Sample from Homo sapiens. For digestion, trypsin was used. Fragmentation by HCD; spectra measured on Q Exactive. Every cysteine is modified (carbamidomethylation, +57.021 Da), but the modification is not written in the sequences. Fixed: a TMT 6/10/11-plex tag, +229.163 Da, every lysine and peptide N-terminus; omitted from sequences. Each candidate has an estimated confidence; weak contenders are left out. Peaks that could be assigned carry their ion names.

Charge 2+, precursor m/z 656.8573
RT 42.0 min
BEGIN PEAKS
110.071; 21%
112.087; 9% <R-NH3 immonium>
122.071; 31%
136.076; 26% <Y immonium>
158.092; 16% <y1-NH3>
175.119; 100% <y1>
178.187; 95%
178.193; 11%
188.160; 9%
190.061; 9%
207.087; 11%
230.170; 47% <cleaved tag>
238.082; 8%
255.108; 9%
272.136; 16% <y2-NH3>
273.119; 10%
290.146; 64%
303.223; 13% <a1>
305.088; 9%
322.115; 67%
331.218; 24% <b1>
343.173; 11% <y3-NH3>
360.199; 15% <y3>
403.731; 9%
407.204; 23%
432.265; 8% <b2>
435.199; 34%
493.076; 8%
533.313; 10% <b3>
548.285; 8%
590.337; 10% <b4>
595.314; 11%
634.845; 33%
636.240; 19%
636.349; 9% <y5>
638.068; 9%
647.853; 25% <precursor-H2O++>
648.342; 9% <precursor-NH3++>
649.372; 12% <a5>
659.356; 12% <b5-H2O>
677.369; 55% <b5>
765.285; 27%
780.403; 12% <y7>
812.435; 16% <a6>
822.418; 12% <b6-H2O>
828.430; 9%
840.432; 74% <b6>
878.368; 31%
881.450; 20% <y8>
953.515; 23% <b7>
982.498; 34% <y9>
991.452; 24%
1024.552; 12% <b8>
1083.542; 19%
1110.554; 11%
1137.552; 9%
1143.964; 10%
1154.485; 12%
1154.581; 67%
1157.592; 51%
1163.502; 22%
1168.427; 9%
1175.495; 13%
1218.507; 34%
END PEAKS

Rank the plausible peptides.
TTTGSYIANR
P(correct): 99%
Runners-up: none in contention

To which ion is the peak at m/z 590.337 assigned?
The ion observed at m/z 590.337 is b4. It represents the first 4 residues (TTTG), charge 1+.

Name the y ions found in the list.
y1, y3, y5, y7, y8 and y9.

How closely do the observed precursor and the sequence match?
That is an error of +1.1 ppm, since the calculated m/z is 656.8566.

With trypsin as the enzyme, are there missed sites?
Zero missed sites.